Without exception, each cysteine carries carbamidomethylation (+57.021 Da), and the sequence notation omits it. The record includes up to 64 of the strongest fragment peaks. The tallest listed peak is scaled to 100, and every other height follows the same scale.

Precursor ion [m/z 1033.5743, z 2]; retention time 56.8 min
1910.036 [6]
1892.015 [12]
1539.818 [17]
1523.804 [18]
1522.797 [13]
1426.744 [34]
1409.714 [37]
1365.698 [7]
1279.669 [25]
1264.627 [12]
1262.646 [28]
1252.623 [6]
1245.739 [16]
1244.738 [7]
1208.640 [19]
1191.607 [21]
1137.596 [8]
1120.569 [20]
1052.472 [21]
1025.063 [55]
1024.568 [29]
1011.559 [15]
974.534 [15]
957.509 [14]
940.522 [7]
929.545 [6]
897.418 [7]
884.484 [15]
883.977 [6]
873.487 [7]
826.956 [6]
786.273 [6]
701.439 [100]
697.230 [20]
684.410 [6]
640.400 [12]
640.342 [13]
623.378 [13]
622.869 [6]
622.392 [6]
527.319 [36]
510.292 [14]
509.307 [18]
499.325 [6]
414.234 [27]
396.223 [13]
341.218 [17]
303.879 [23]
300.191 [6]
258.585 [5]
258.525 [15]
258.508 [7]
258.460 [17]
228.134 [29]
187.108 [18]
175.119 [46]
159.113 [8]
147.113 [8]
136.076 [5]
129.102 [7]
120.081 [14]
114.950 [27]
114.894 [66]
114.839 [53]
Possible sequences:
* SVINLLFAAYTGDVSALRR (confidence 0.99)
PTMs: none; Calculated monoisotopic mass: 2065.1320 Da; Mass error: +1.0 ppm; Backbone bonds with an ion: 12 of 18; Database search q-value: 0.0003; Order taken from the database: S1-V2, G12-D13, V14-R18
Explained peaks: immonium F 120.081, immonium Y 136.076, a2 159.113, y1 175.119, b2 187.108, int IN 228.134, b3 300.191, int INL 341.218, b4-H2O 396.223, b4 414.234, a5 499.325, b5-H2O 509.307, b5-NH3 510.292, b5 527.319, b6-H2O 622.392, b6-NH3 623.378, y12²⁺ 640.342, b6 640.400, y6-NH3 684.410, y6 701.439, y15²⁺ 826.956, y8 873.487, y16²⁺ 883.977, b9 929.545, y17²⁺ 940.522, y9-NH3 957.509, y9 974.534, prec-H2O²⁺ 1024.568, prec-NH3²⁺ 1025.063, y10-NH3 1120.569, y10 1137.596, y11-NH3 1191.607, y11 1208.640, y12-NH3 1262.646, y12 1279.669, b13 1365.698, y13-NH3 1409.714, y13 1426.744, y14-NH3 1522.797, y14-NH3 13C 1523.804, y14 1539.818, b18 1892.015

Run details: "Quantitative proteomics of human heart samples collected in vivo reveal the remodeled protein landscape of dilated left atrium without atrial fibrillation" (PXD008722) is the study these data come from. This one is from Homo sapiens. Sample details: material: right atrium biopsy; clinical group: mitral valve regurgitation; fraction: 7. The digestion used trypsin. Instrument: Q Exactive; fragmentation: HCD.